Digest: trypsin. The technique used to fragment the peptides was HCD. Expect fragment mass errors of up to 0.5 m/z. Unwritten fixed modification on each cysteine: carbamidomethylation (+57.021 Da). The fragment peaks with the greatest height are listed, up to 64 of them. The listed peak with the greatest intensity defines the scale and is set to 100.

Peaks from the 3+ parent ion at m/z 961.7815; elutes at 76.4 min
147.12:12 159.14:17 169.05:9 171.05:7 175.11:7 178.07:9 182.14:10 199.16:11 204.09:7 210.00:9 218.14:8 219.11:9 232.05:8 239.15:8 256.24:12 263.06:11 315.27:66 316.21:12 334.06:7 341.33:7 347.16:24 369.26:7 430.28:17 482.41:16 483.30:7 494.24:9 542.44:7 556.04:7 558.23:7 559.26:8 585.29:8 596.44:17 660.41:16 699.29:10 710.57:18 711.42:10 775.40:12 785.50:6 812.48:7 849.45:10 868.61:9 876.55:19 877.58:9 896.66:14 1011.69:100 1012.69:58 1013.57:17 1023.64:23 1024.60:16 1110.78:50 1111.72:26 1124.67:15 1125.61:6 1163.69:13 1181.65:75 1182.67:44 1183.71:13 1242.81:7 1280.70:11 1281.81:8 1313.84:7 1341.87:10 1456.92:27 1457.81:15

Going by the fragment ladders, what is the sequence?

The precursor at m/z 961.7815, charge 3+, has a neutral mass of 2882.323 Da.

y ions in order from the C-terminus, measured from water plus a proton (19.018):
y1 147.12: +128.10 = K/Q
y2 218.14: +71.02 = A
y3 315.27: +97.13 = P
y4 430.28: +115.01 = D
y5 559.26: +128.98 = E
y6 660.41: +101.15 = T
y7 775.40: +114.99 = D
y8 876.55: +101.15 = T
y9 1023.64: +147.09 = F
y10 1124.67: +101.03 = T
y11 1181.65: +56.98 = G
y12 1280.70: +99.05 = V
Intact peptide (MH+) less the final y ion: 1602.63 = an unresolved gap

Take a proton (1.007) as the start and read the b series from the N-terminus:
b2 256.24: +255.23 = a gap that could be R + V
b3 369.26: +113.02 = L/I
b4 482.41: +113.15 = L/I
b5 596.44: +114.03 = N
b6 710.57: +114.13 = N
b7 896.66: +186.09 = W
b8 1011.69: +115.03 = D
b9 1110.78: +99.09 = V
b11 1341.87: +231.09 = a gap that could be A + C(+57.02)
b12 1456.92: +115.05 = D

Between the cleavages of b 1456.92 and y 1280.70, by the precursor mass: 146.72 = possibly F, or M(+15.99)

Sequence with mass gaps: [255.23]LLNNWDV[231.09]D[146.72]VGTFTDTEDPA(K/Q). Leu and Ile weigh the same, so both are written L.

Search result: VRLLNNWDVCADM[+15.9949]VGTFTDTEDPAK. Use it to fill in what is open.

VR weighs 255.170, for the gap of 255.23.
C[+57.0215]A weighs 231.068, for the gap of 231.09.
M[+15.9949] weighs 147.035, for the gap of 146.72.
Peptide mass: 2882.321 Da (calculated).

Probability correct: 99%
Interpreted peaks: [(147.12, "y1"), (159.14, "imm W"), (218.14, "y2"), (256.24, "b2"), (315.27, "y3"), (341.33, "a3"), (369.26, "b3"), (430.28, "y4"), (482.41, "b4"), (483.30, "b4 isotope"), (542.44, "y5-NH3"), (556.04, "b9 2+"), (559.26, "y5"), (596.44, "b5"), (660.41, "y6"), (710.57, "b6"), (711.42, "b6 isotope"), (775.40, "y7"), (868.61, "a7"), (876.55, "y8"), (877.58, "y8 isotope"), (896.66, "b7"), (1011.69, "b8"), (1012.69, "b8 isotope"), (1023.64, "y9"), (1024.60, "y9 isotope"), (1110.78, "b9"), (1111.72, "b9 isotope"), (1124.67, "y10"), (1125.61, "y10 isotope"), (1181.65, "y11"), (1182.67, "y11 isotope"), (1242.81, "a10"), (1280.70, "y12"), (1281.81, "y12 isotope"), (1313.84, "a11"), (1341.87, "b11"), (1456.92, "b12"), (1457.81, "b12 isotope")]